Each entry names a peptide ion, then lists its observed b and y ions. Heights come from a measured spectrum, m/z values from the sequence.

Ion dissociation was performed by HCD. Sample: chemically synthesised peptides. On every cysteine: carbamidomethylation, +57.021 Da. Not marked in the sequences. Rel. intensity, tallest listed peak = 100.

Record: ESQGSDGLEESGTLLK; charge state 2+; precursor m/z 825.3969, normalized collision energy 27
147.113		22 y1;
217.082		5 b2;
260.197		23 y2;
345.140		8 b3;
373.281		17 y3;
402.162		7 b4;
474.329		8 y4;
489.194		5 b5;
531.350		23 y5;
604.221		7 b6;
618.382		50 y6;
624.820		2 y12++;
653.330		4 y13++;
661.242		2 b7;
717.360		38 y14++;
747.425		56 y7;
760.876		8 y15++;
774.326		5 b8;
876.467		100 y8;
903.369		4 b9;
989.551		24 y9;
1032.412		2 b10;
1046.573		75 y10;
1119.444		1 b11;
1161.600		62 y11;
1248.632		38 y12;
1277.513		1 b13;
1305.653		89 y13;
1390.597		1 b14;
1433.712		3 y14;
1503.681		2 b15

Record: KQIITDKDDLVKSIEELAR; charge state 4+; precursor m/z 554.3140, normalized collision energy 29
175.119		17 y1;
246.156		13 y2;
257.161		7 b2;
309.166		5 y5++;
359.240		13 y3;
370.245		22 b3;
463.252		9 y12+++;
471.766		21 b8++;
473.272		37 y8++;
483.329		22 b4;
488.283		45 y4;
495.615		8 b13+++;
505.951		33 y13+++;
522.806		16 y9++;
533.310		7 b14+++;
577.976		10 y15+++;
579.348		26 y10++;
585.822		7 b10++;
615.670		21 y16+++;
617.325		100 y5;
619.339		12 b16+++;
635.356		21 b11++;
636.862		37 y11++;
653.365		52 y17+++;
694.375		70 y12++;
696.051		30 y18+++;
699.404		33 b6;
730.409		21 y6;
742.920		11 b13++;
758.422		8 y13++;
815.936		11 y14++;
817.441		61 y7;
866.460		30 y15++;
923.002		19 y16++;
945.536		18 y8

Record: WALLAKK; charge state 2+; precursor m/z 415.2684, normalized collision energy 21
147.113		16 y1;
258.124		62 b2;
275.208		4 y2;
286.710		2 y5++;
322.229		1 y6++;
346.245		13 y3;
371.208		14 b3;
459.329		27 y4;
484.292		4 b4;
555.329		3 b5;
572.413		100 y5;
643.450		57 y6;
683.424		3 b6

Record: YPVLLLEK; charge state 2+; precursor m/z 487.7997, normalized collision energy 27
147.113		4 y1;
261.123		10 b2;
276.155		3 y2;
357.742		1 y6++;
360.192		3 b3;
389.239		4 y3;
406.268		100 y7++;
473.276		2 b4;
502.324		8 y4;
586.360		1 b5;
615.408		23 y5;
699.444		1 b6;
714.476		33 y6;
811.529		30 y7;
828.487		1 b7

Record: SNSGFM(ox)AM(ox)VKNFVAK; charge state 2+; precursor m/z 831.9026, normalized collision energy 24
147.113		58 y1;
202.082		20 b2;
218.150		68 y2;
317.218		30 y3;
578.330		21 y5;
687.849		41 y12++;
706.425		17 y6;
723.331		25 b13++;
731.365		100 y13++;
952.528		19 y8;
1023.566		44 y9;
1170.601		20 y10;
1445.655		15 b13;
1516.692		25 b14